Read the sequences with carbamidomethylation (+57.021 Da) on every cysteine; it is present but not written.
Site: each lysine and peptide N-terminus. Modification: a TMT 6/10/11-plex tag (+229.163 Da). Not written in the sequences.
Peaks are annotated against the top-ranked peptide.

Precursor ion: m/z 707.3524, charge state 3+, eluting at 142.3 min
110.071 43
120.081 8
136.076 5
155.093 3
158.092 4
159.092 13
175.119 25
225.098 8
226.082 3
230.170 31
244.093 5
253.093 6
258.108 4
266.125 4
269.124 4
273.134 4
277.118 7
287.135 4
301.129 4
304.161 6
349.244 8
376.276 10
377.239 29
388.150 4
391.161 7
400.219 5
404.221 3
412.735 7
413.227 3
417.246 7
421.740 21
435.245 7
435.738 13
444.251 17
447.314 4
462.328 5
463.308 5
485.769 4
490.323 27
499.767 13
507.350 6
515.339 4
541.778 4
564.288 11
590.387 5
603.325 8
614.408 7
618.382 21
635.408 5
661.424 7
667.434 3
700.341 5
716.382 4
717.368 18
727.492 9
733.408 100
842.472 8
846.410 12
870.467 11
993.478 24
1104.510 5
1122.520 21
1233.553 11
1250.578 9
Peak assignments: 175.119 (y1 +R), 304.161 (y2 +E), 417.246 (y3 +L), 603.325 (y4 +W), 717.368 (y5 +N), 846.410 (y6 +E), 993.478 (y7 +F), 1122.520 (y8 +E), 1250.578 (y9 +Q), 377.239 (b1 +F), 490.323 (b2 +L), 618.382 (b3 +Q), 733.408 (b4 +D), 870.467 (b5 +H), 435.738 (b5 2+), 499.767 (b6 2+ +Q), 564.288 (b7 2+ +E), 158.092 (y1-NH3), 287.135 (y2-NH3), 400.219 (y3-NH3), 700.341 (y5-NH3), 1104.510 (y8-H2O), 1233.553 (y9-NH3), 716.382 (b4-NH3), 349.244 (a1), 462.328 (a2), 590.387 (a3), 842.472 (a5), 225.098 (int. DH-CO), 244.093 (int. QD), 253.093 (int. DH), 258.108 (int. QE), 266.125 (int. HQ), 273.134 (int. NW-CO), 277.118 (int. EF), 301.129 (int. NW), 391.161 (int. FEN), 110.071 (imm H), 120.081 (imm F), 159.092 (imm W), 230.170 (whole tag)
Top candidate: FLQDHQEFENWLER (prob. 0.99)
Elemental formula: C94[13C]4H139N24[15N]O28
Explained intensity: 79%
Bond coverage: 13 of 13
Order not shown by the fragments: none

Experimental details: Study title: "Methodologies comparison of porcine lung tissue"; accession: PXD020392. The specimen is from Sus scrofa domesticus. Digestion enzyme: trypsin. Fragmentation by HCD; spectra measured on Orbitrap Fusion Lumos.